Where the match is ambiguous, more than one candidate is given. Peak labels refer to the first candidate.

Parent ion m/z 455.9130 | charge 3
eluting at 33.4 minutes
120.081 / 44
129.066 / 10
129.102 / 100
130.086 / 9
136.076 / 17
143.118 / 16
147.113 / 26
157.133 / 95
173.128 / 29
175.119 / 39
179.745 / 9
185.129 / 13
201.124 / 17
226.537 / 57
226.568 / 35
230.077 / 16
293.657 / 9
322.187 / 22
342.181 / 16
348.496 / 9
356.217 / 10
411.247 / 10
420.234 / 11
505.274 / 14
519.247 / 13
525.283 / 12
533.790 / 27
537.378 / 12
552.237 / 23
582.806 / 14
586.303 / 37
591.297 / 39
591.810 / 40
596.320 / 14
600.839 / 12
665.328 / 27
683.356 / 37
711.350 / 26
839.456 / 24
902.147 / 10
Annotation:
ion	m/z
y1 +R	175.119
y3 +HV	411.247
y4 +N	525.283
y5 +A	596.320
y6 +D	711.350
y7 +K	839.456
y7++	420.234
y9++ +GL	505.274
y10++ +G	533.790
y11++ +D	591.297
b2 +AI	185.129
a2	157.133
DGG internal	230.077
Candidates, best first:
1. AIDGGLKDANHVR 99%
Mods: none
Monoisotopic mass: 1364.7161 Da
Explained intensity: 34%
Cleavages seen: 9 of 12
Neutral mass: 1364.717 Da
Termini: one end was not made by the enzyme
Stretches of unproven order: A1-I2, G5-L6, H11-V12

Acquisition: The sample derives from Fomitopsis pinicola. Digestion enzyme: trypsin. Analysis was carried out on Orbitrap Exploris 480.